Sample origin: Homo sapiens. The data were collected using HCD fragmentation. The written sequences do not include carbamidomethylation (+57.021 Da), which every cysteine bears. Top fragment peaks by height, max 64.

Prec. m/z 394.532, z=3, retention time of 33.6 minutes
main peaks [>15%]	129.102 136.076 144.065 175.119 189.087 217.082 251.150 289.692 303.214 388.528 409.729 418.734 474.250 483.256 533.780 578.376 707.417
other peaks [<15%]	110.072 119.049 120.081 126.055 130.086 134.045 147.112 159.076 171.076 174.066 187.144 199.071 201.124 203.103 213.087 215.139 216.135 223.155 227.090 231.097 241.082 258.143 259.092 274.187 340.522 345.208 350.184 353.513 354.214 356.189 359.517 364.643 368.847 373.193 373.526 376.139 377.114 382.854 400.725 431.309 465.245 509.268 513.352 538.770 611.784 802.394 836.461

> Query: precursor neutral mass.
Applying (m/z − 1.00728) × 3 yields 1180.574 Da.

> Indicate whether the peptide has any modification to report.
No modification to report.

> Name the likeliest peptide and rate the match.
* DTEEEFKKR: confident

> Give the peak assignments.
F immonium at 120.08; y1 at 175.12; a2 at 189.09; b2-H2O at 199.07; int. TE-CO at 203.10; int. TE-H2O at 213.09; b2 at 217.08; int. TE at 231.10; int. EE-H2O at 241.08; int. EE at 259.09; y4(2+) at 289.69; y2 at 303.21; y5-H2O(2+) at 345.21; y5(2+) at 354.21; y8(3+) at 356.19; precursor-H2O(3+) at 388.53; y6-H2O(2+) at 409.73; y6(2+) at 418.73; y3 at 431.31; y7-H2O(2+) at 474.25; y7(2+) at 483.26; y8(2+) at 533.78; y4 at 578.38; y5 at 707.42; y6 at 836.46